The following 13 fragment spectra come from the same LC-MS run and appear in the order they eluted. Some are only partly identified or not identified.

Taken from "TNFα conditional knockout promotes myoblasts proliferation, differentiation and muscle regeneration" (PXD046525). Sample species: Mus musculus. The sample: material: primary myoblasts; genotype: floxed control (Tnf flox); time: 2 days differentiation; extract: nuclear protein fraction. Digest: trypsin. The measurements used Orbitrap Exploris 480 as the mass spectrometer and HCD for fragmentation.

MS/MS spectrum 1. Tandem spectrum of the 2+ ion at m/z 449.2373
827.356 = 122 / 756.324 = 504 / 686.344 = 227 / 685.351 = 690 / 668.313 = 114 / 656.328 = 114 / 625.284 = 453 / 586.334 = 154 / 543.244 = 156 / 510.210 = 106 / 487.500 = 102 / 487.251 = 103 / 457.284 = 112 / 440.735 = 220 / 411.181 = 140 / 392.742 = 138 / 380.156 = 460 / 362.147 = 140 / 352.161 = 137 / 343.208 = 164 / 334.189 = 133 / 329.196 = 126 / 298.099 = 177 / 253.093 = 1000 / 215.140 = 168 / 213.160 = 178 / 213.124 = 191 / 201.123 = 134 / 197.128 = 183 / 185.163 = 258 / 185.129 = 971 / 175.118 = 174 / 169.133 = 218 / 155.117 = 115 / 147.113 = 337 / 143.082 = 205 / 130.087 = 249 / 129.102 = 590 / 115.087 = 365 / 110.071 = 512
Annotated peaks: 110.071 -> immonium H | 129.102 -> y1-H2O | 130.087 -> y1-NH3 | 147.113 -> y1 | 185.129 -> a2 | 213.124 -> b2 | 411.181 -> internal-C[Carbamidomethyl]HL | 510.210 -> b4 | 668.313 -> y5-NH3 | 685.351 -> y5
Sequence: [Delta:H(2)C(2)]-SVC[Carbamidomethyl]HLQK
Confidence: 0.65

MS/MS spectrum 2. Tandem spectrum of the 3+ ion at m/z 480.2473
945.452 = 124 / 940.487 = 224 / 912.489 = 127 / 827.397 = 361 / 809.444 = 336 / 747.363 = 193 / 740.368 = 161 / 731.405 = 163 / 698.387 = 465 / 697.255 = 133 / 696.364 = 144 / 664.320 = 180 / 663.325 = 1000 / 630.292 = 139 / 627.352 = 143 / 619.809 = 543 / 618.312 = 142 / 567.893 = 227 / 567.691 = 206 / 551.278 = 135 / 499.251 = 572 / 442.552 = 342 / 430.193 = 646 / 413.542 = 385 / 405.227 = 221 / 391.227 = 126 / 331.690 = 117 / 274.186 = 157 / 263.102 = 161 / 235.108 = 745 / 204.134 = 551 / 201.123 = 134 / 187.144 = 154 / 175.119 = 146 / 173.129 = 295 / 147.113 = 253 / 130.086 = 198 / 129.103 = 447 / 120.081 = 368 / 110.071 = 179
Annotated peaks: 110.071 -> immonium H | 120.081 -> immonium F | 129.103 -> y1-H2O | 130.086 -> y1-NH3 | 147.113 -> y1 | 173.129 -> a2 | 201.123 -> b2 | 204.134 -> y2 | 331.690 -> b6++ | 405.227 -> b7++ | 413.542 -> y11+++ | 442.552 -> y12+++ | 499.251 -> y5 | 551.278 -> y10++ | 619.809 -> y11++ | 630.292 -> y6 | 663.325 -> y12++ | 809.444 -> b7 | 912.489 -> a8 | 940.487 -> b8 | 945.452 -> y9
Sequence: LSHRPAFMPS[Dehydrated]EGK
Confidence: 0.55
Other possibilities: LSHRPAFMPSE[Dehydrated]GK (0.35)
Too few site-determining ions to place the modification firmly.
From protein: Alpha-actinin-3 (Actn3, O88990)

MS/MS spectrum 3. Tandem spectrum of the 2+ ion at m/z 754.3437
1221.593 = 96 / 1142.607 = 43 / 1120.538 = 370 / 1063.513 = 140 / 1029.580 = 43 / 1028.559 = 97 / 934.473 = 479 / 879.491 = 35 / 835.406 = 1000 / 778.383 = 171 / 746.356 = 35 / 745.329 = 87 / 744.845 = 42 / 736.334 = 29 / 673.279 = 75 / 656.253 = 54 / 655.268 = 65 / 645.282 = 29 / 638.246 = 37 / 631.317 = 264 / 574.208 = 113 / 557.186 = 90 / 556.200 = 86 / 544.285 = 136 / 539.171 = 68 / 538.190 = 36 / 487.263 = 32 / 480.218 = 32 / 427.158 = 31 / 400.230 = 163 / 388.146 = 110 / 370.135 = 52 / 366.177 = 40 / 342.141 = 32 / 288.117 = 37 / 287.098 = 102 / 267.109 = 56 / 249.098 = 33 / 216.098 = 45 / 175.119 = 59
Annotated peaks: 175.119 -> y1 | 216.098 -> internal-NT | 287.098 -> b3 | 288.117 -> internal-TGE | 370.135 -> b4-H2O | 388.146 -> b4 | 400.230 -> y4 | 427.158 -> b5-H2O | 487.263 -> y5 | 544.285 -> y6 | 556.200 -> b6-H2O | 557.186 -> b6-NH3 | 574.208 -> b6 | 631.317 -> y7 | 645.282 -> a7 | 655.268 -> b7-H2O | 656.253 -> b7-NH3 | 673.279 -> b7 | 778.383 -> y8 | 835.406 -> y9 | 934.473 -> y10 | 1063.513 -> y11 | 1120.538 -> y12 | 1221.593 -> y13
Sequence: N[Deamidated]GNTGEVGFSGSPGAR
Confidence: 0.90
Other possibilities: NGN[Deamidated]TGEVGFSGSPGAR (0.05)
Too few site-determining ions to place the modification firmly.
Chemical formula: C61H94N20O25 | Explained intensity: 84% | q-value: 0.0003 | From protein: Collagen alpha-2(V) chain (Col5a2, Q3U962)

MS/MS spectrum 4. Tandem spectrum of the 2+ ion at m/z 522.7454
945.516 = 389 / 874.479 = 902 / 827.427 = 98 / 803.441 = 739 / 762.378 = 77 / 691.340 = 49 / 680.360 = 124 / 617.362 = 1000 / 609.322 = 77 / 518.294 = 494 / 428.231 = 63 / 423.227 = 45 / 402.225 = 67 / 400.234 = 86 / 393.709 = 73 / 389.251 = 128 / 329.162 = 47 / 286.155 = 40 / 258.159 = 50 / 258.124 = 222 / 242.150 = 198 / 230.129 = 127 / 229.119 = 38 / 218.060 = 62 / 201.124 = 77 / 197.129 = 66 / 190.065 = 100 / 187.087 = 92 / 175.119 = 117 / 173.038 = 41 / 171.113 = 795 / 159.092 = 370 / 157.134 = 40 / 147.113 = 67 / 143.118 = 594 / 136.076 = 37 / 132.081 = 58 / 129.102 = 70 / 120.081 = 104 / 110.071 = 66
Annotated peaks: 120.081 -> immonium F | 129.102 -> y1-H2O | 147.113 -> y1 | 190.065 -> a2 | 218.060 -> b2 | 423.227 -> y3 | 609.322 -> y5 | 680.360 -> y6 | 827.427 -> y7
Sequence: NCFASVFEK
Confidence: 0.80

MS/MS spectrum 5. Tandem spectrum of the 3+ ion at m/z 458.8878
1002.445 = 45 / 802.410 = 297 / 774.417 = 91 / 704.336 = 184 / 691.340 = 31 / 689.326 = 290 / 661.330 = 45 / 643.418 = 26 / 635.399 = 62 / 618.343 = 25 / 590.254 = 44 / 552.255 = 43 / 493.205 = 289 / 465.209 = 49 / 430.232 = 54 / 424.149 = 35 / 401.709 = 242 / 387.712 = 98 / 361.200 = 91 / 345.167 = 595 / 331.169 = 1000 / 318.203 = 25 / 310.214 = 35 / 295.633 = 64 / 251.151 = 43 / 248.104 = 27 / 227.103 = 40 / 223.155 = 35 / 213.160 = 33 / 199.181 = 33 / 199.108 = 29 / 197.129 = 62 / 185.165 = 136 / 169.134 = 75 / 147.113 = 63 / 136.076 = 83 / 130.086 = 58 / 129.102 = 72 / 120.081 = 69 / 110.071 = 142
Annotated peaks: 110.071 -> immonium H | 120.081 -> immonium F | 129.102 -> y1-H2O | 130.086 -> y1-NH3 | 136.076 -> immonium Y | 147.113 -> y1 | 223.155 -> a2 | 251.151 -> b2 | 430.232 -> y4 | 552.255 -> b4 | 1002.445 -> b8
Sequence: HLWDYT[Dehydrated]FGPEK
Confidence: 0.35

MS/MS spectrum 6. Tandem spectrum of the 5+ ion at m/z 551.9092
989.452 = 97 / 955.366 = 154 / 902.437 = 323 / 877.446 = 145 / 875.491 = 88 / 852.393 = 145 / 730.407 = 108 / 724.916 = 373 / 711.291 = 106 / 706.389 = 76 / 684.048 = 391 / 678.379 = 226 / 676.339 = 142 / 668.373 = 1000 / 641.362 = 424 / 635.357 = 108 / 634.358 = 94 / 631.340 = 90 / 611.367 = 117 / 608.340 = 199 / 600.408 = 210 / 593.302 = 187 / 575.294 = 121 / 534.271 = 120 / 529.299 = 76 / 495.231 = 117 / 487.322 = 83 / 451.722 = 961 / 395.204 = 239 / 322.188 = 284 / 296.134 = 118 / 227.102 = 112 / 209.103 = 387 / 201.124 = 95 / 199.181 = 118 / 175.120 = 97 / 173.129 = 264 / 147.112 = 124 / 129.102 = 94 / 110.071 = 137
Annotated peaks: 110.071 -> immonium H | 129.102 -> y1-H2O | 147.112 -> y1 | 296.134 -> b3 | 395.204 -> b4 | 495.231 -> y9++ | 575.294 -> b6-H2O | 593.302 -> b6 | 608.340 -> y17+++ | 641.362 -> y18+++ | 684.048 -> y19+++ | 706.389 -> b7 | 852.393 -> y8 | 989.452 -> y9
Sequence: ASHVPTLQVLRPGLVVVHTEDGTTTK
Confidence: 0.90
Chemical formula: C121H203N35O38 | Explained intensity: 30% | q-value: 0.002 | From protein: ATP synthase F(1) complex subunit delta, mitochondrial (Atp5f1d, Q9D3D9)

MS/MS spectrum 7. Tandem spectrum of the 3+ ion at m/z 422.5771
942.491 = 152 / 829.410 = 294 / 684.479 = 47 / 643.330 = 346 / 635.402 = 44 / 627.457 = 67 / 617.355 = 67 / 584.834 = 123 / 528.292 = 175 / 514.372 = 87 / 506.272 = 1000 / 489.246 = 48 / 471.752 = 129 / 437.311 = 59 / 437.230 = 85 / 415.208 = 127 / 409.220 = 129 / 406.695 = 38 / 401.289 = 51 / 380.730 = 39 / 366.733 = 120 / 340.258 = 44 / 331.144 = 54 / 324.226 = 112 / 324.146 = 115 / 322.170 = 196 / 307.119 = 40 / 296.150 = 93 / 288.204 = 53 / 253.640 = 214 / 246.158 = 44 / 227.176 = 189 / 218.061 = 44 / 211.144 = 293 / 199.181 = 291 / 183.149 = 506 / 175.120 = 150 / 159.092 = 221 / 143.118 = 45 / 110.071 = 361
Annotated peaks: 110.071 -> immonium H | 159.092 -> immonium W | 175.120 -> y1 | 183.149 -> a2 | 199.181 -> internal-LI-CO | 211.144 -> b2 | 227.176 -> internal-LI | 246.158 -> y2 | 253.640 -> y4++ | 296.150 -> internal-WH-CO | 322.170 -> y5++ | 324.146 -> internal-WH | 324.226 -> b3 | 340.258 -> internal-LIL | 380.730 -> b6++ | 406.695 -> y6-NH3++ | 409.220 -> y3 | 415.208 -> y6++ | 437.230 -> internal-LWH | 437.311 -> b4 | 471.752 -> y7++ | 489.246 -> y4-NH3 | 506.272 -> y4 | 528.292 -> y8++ | 584.834 -> y9++ | 643.330 -> y5 | 829.410 -> y6 | 942.491 -> y7
Sequence: PLILWHPYAR
Confidence: 0.99
Chemical formula: C63H92N16O12 | Explained intensity: 89% | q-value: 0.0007 | From protein: Protein Niban 2 (Niban2, Q8R1F1)

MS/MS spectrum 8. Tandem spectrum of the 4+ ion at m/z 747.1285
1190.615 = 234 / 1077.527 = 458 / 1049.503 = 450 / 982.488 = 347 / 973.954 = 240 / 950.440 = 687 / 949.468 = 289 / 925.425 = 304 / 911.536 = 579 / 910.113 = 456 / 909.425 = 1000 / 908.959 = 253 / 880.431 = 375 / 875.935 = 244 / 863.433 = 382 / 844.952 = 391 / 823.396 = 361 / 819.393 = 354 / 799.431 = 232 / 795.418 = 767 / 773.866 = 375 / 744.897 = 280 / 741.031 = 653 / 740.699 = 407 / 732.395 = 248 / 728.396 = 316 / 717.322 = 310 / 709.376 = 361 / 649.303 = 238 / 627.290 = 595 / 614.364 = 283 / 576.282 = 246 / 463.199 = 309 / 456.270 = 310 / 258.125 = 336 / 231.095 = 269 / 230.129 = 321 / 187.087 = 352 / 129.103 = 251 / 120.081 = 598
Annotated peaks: 120.081 -> immonium F | 187.087 -> b2-H2O | 456.270 -> y8++ | 614.364 -> y5 | 627.290 -> b6 | 649.303 -> b12++ | 709.376 -> y13++ | 744.897 -> y14++ | 795.418 -> y15++ | 844.952 -> y16++ | 911.536 -> y8 | 925.425 -> b9 | 973.954 -> b19++
Sequence: FGGEHVPNSPFQVTALAGDQPTVQTPLR with a sodium ion in place of a proton (+21.982 Da) (unlocalised)
Confidence: 0.40

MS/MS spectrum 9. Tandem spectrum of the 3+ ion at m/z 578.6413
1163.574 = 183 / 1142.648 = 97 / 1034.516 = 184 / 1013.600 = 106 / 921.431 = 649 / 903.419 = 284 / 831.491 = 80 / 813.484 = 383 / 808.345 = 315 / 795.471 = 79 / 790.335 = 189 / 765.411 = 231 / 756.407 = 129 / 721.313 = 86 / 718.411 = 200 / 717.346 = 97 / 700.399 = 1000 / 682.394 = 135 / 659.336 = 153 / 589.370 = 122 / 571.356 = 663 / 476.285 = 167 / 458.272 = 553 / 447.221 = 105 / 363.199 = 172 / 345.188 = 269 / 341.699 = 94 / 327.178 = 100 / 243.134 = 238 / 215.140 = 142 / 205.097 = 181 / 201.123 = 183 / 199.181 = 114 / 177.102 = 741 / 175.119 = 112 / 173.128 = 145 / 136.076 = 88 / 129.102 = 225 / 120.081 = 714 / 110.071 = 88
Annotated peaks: no assignments
Sequence: no confident match

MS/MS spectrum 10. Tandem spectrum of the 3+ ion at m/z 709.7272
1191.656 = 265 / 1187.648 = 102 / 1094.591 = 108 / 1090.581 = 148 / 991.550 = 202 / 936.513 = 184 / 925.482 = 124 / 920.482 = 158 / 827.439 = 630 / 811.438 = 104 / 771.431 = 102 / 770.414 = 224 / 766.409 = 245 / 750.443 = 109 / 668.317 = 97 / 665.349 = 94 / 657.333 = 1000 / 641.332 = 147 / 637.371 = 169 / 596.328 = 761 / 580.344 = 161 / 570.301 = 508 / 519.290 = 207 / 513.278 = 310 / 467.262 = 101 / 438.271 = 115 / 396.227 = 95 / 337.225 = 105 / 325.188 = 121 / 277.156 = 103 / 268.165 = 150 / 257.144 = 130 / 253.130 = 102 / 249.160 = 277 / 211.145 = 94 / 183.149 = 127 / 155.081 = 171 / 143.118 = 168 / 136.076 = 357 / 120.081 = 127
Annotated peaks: 143.118 -> a2 | 155.081 -> internal-PG | 183.149 -> internal-LP-CO | 211.145 -> internal-LP | 257.144 -> y5++ | 268.165 -> b3 | 325.188 -> b4 | 396.227 -> internal-PGIAG | 438.271 -> b5 | 467.262 -> internal-PGIAGA | 513.278 -> y5 | 519.290 -> y11++ | 570.301 -> y6 | 596.328 -> y13++ | 637.371 -> b8 | 657.333 -> y7 | 750.443 -> b9 | 770.414 -> y8 | 827.439 -> y9 | 936.513 -> b11 | 1090.581 -> b13 | 1094.591 -> y12 | 1187.648 -> b14 | 1191.656 -> y13
Sequence: GLPGIAGALGEPGPLGISGPP[Oxidation]GAR
Confidence: 0.65

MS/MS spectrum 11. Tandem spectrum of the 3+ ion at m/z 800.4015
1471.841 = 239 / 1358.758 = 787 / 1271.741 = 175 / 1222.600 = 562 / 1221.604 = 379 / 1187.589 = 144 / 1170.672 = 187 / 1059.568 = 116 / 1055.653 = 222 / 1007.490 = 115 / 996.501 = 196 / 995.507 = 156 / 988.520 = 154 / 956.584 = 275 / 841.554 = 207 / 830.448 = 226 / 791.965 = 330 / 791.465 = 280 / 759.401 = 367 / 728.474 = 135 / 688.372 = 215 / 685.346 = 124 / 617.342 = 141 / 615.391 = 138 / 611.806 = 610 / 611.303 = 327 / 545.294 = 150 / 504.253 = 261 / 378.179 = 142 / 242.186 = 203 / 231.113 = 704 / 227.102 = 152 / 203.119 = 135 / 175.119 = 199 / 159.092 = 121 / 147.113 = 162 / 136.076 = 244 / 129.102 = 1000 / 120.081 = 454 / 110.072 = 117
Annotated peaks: 120.081 -> immonium F | 175.119 -> y1 | 227.102 -> b2-NH3 | 504.253 -> y4 | 617.342 -> y5 | 688.372 -> y6 | 759.401 -> y7 | 830.448 -> y8 | 988.520 -> y10 | 996.501 -> y20-NH3++ | 1059.568 -> y11
Sequence: KN[Deamidated]FESLSEAFSVASAAAALSQNR
Confidence: 0.75

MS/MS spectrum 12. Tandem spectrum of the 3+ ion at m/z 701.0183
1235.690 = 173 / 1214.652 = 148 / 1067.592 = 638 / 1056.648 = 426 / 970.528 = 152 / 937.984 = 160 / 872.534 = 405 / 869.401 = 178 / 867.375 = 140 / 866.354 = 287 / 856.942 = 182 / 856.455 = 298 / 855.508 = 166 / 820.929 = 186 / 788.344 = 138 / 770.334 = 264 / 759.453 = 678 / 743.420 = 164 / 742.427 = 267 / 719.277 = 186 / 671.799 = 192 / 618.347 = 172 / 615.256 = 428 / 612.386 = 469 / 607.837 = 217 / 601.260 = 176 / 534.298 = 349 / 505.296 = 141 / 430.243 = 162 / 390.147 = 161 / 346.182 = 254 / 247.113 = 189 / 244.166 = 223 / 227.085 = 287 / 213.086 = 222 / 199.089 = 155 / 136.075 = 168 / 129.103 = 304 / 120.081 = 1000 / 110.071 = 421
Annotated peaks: 120.081 -> immonium F | 129.103 -> y1-H2O | 244.166 -> y2 | 430.243 -> y3 | 534.298 -> y10++ | 607.837 -> y11++ | 742.427 -> y7 | 743.420 -> y14++ | 770.334 -> b9-H2O | 788.344 -> b9 | 855.508 -> y8 | 869.401 -> b10-H2O | 970.528 -> y9 | 1067.592 -> y10 | 1214.652 -> y11
Sequence: SDVEAGGATVFPDLGAAIWPK
Confidence: 0.90
Chemical formula: C96H145N23O30 | Explained intensity: 40% | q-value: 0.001 | From protein: Prolyl 4-hydroxylase subunit alpha-2 (P4ha2, Q60716)

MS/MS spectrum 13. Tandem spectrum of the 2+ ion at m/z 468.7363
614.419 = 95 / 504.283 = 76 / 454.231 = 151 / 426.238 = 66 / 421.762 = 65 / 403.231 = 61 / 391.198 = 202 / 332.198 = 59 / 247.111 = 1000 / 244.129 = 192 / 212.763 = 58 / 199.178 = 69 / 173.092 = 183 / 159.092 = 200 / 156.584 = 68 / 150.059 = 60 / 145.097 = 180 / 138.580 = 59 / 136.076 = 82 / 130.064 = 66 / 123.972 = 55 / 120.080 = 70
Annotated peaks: 120.080 -> immonium F | 145.097 -> a2 | 150.059 -> y1 | 159.092 -> immonium W | 173.092 -> b2 | 244.129 -> b3 | 247.111 -> y2 | 332.198 -> internal-AFI | 391.198 -> b4 | 504.283 -> b5
Sequence: TAAFIWPM
Confidence: 0.99
Chemical formula: C46H65N9O10S | Explained intensity: 71% | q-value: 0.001 | From protein: ATP-dependent RNA helicase DDX42 (Ddx42, Q810A7)